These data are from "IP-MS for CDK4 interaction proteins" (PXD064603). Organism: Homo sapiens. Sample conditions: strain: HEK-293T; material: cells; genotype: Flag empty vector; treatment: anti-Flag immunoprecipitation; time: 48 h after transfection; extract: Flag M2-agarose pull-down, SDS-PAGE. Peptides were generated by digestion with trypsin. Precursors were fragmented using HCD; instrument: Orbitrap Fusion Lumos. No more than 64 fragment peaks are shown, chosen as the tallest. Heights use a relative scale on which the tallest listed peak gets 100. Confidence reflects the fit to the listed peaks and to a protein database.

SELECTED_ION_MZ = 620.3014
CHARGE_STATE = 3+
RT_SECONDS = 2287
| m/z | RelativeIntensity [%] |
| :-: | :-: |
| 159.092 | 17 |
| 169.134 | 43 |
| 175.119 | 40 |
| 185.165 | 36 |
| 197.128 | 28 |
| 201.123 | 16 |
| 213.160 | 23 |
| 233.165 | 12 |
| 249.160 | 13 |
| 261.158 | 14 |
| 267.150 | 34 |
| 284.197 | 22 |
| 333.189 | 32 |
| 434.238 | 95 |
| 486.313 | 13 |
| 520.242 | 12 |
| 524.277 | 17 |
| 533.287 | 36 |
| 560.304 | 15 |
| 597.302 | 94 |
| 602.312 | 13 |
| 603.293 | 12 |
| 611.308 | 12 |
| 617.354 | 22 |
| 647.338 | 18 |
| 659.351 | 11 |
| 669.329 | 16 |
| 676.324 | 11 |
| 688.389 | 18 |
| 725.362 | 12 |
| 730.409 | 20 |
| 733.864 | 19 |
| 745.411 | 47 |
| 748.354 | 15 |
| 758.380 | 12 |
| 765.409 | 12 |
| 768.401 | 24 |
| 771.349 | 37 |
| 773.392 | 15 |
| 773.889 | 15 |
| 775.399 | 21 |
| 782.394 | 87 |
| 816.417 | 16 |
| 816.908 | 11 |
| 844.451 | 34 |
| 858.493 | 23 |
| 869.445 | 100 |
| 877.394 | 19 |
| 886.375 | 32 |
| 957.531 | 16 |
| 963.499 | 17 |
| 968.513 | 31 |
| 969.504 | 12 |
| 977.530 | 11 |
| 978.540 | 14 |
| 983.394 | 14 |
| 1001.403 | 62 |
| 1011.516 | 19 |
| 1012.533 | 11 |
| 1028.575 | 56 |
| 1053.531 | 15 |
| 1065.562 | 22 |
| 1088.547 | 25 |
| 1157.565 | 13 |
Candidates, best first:
1. KLLMMAGIDDC[Propionamide]YTSAR | strong, 90%
Molecular formula: C78H131N21O25S3
Calculated mass: 1857.8787 Da
Share of listed intensity explained: 36%
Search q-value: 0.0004
From protein: Small ribosomal subunit protein uS5 (RPS2, P15880)
Location: 212-227
Order not fixed by the main ion series: K1-M4, S14-A15
Ion assignments: {"169.134": "b3-H2O(2+)", "175.119": "y1", "333.189": "y3", "434.238": "y4", "486.313": "b4", "597.302": "y5", "617.354": "b5", "688.389": "b6", "745.411": "b7", "771.349": "y6", "858.493": "b8", "886.375": "y7", "983.394": "y8-H2O", "1001.403": "y8", "1088.547": "b10"}